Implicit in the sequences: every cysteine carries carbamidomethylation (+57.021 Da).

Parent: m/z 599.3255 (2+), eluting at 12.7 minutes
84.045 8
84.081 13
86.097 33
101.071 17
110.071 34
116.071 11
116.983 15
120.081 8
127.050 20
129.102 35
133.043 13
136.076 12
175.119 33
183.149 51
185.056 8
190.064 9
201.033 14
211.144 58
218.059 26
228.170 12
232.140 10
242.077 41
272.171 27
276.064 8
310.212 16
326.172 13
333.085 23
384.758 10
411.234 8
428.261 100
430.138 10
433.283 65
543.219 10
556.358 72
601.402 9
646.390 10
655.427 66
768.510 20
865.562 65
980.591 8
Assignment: GCDPLVKPVGR
Conf.: 99%
Not ruled out: none in contention
Modified residues: only the fixed ones; Molecular formula: C51H88N16O15S; Calculated mass: 1196.6336 Da; Precursor error: +2.4 ppm; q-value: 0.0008; Taxon: Homo sapiens; Precursor neutral mass: 1196.636 Da; Residues whose order the peaks leave open: G1-C2, P8-V9
Explained peaks:
84.045 8 n/a
84.081 13 K-NH3 immonium
86.097 33 L/I immonium
101.071 17 n/a
110.071 34 n/a
116.071 11 n/a
116.983 15 n/a
120.081 8 n/a
127.050 20 n/a
129.102 35 n/a
133.043 13 C(cam) immonium
136.076 12 n/a
175.119 33 y1
183.149 51 internal-PL-CO
185.056 8 n/a
190.064 9 a2
201.033 14 n/a
211.144 58 internal-PL
218.059 26 b2
228.170 12 internal-VK
232.140 10 y2
242.077 41 n/a
272.171 27 n/a
276.064 8 internal-CD
310.212 16 internal-PLV
326.172 13 internal-DPL
333.085 23 b3
384.758 10 y7++
411.234 8 y4-NH3
428.261 100 y4
430.138 10 b4
433.283 65 y8++
543.219 10 b5
556.358 72 y5
601.402 9 n/a
646.390 10 n/a
655.427 66 y6
768.510 20 y7
865.562 65 y8
980.591 8 y9

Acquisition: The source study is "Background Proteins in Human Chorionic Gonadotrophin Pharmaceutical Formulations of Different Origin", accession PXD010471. Organism(s): Homo sapiens. Digestion: trypsin. Spectra from Q Exactive, fragmentation method HCD.